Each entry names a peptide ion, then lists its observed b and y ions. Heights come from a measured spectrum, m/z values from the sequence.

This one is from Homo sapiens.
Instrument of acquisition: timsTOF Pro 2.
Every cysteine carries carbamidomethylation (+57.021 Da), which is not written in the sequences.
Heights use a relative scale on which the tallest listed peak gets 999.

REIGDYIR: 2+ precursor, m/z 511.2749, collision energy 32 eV
399.235 = 480 b3+
451.266 = 999 y3+
566.293 = 272 y4+
571.283 = 675 b5+
623.315 = 675 y5+
734.347 = 337 b6+
736.399 = 700 y6+
847.431 = 402 b7+
865.441 = 234 y7+

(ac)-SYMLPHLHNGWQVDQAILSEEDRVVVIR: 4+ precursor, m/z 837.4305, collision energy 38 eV
293.113 = 418 b2+
371.258 = 651 y6++
387.271 = 434 y3+
424.154 = 488 b3+
537.238 = 674 b4+
601.330 = 387 y10++
714.414 = 705 y12++
749.933 = 550 y13++
753.851 = 589 b12++
771.349 = 380 b6+
803.385 = 457 b13++
813.962 = 720 y14++
871.476 = 612 y15++
921.010 = 496 y16++
985.039 = 999 y17++
985.579 = 310 y8+
1016.989 = 410 b17++
1106.590 = 434 y19++
1192.557 = 163 b10+
1232.141 = 542 y21++
1427.822 = 139 y12+

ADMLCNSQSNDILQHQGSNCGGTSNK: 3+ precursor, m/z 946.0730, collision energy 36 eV
318.112 = 752 b3+
431.196 = 419 b4+
563.278 = 485 y6+
591.227 = 571 b5+
623.765 = 894 y12++
687.794 = 828 y13++
705.269 = 571 b6+
744.336 = 904 y14++
792.302 = 523 b7+
800.878 = 695 y15++
858.392 = 999 y16++
915.413 = 685 y17++
920.360 = 266 b8+
958.929 = 647 y18++
981.405 = 447 y10+
1022.959 = 485 y19++
1066.475 = 580 y20++
1109.464 = 247 y11+
1123.496 = 695 y21++
1203.511 = 419 y22++
1245.016 = 114 b23++
1349.546 = 514 b12+

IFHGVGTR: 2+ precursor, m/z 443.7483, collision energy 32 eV
432.257 = 536 y4+
455.240 = 682 b4+
489.278 = 999 y5+
626.337 = 840 y6+
773.405 = 390 y7+

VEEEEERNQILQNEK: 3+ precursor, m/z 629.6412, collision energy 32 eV
229.118 = 331 b2+
358.161 = 199 b3+
390.198 = 217 y3+
518.257 = 362 y4+
572.249 = 270 b9++
631.341 = 491 y5+
636.339 = 362 y10++
700.860 = 389 y11++
744.425 = 243 y6+
765.381 = 999 y12++
829.903 = 323 y13++
894.424 = 323 y14++
1015.433 = 88 b8+

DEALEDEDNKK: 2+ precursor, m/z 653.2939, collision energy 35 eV
245.077 = 999 b2+
316.114 = 754 b3+
389.251 = 662 y3+
429.198 = 520 b4+
504.278 = 673 y4+
558.241 = 560 b5+
633.320 = 918 y5+
748.347 = 866 y6+
802.310 = 459 b7+
877.390 = 897 y7+
990.474 = 489 y8+
1061.511 = 459 y9+

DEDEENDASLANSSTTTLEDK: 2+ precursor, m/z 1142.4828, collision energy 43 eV
262.140 = 928 y2+
391.182 = 671 y3+
489.146 = 828 b4+
605.314 = 828 y5+
618.189 = 485 b5+
706.362 = 699 y6+
732.232 = 956 b6+
807.409 = 542 y7+
847.259 = 528 b7+
894.441 = 599 y8+
918.296 = 571 b8+
981.474 = 999 y9+
1005.328 = 542 b9+
1095.516 = 585 y10+
1118.412 = 400 b10+
1166.554 = 856 y11+
1189.449 = 500 b11+
1279.638 = 500 y12+
1303.492 = 471 b12+
1366.670 = 671 y13+

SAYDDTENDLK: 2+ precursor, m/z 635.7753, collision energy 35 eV
375.224 = 790 y3+
489.267 = 182 y4+
552.194 = 409 b5+
949.411 = 999 y8+
1112.474 = 509 y9+

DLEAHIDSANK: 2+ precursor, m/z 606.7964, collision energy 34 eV
229.118 = 803 b2+
261.156 = 635 y2+
332.193 = 459 y3+
358.161 = 830 b3+
419.225 = 500 y4+
429.198 = 635 b4+
534.252 = 419 y5+
566.257 = 500 b5+
647.336 = 945 y6+
679.341 = 547 b6+
784.395 = 601 y7+
794.368 = 999 b7+
855.432 = 67 y8+
881.400 = 398 b8+
952.437 = 250 b9+
984.474 = 142 y9+
1066.480 = 310 b10+

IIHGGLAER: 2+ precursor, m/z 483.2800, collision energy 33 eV
227.175 = 374 b2+
478.277 = 325 b5+
739.385 = 999 y7+
791.441 = 435 b8+
852.469 = 141 y8+

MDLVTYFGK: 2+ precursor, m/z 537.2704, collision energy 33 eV
204.134 = 315 y2+
247.075 = 556 b2+
351.203 = 894 y3+
360.159 = 217 b3+
514.266 = 999 y4+
615.314 = 585 y5+
714.382 = 233 y6+
827.466 = 207 y7+
942.493 = 66 y8+

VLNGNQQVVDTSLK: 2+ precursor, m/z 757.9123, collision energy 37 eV
213.160 = 492 b2+
260.197 = 398 y2+
347.229 = 203 y3+
384.224 = 65 b4+
448.277 = 376 y4+
498.267 = 984 b5+
563.304 = 739 y5+
626.326 = 311 b6+
662.372 = 290 y6+
754.384 = 391 b7+
761.440 = 999 y7+
853.453 = 376 b8+
889.499 = 195 y8+
1017.557 = 572 y9+
1131.600 = 268 y10+
1188.622 = 304 y11+
1302.665 = 326 y12+

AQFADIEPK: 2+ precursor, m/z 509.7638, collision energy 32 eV
244.166 = 999 y2+
373.208 = 491 y3+
486.292 = 475 y4+
601.319 = 660 y5+
672.356 = 604 y6+
819.425 = 765 y7+

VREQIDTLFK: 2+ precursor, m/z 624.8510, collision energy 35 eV
256.177 = 661 b2+
294.181 = 843 y2+
407.265 = 999 y3+
741.389 = 869 b6+
842.437 = 688 b7+
955.521 = 597 b8+
1102.589 = 480 b9+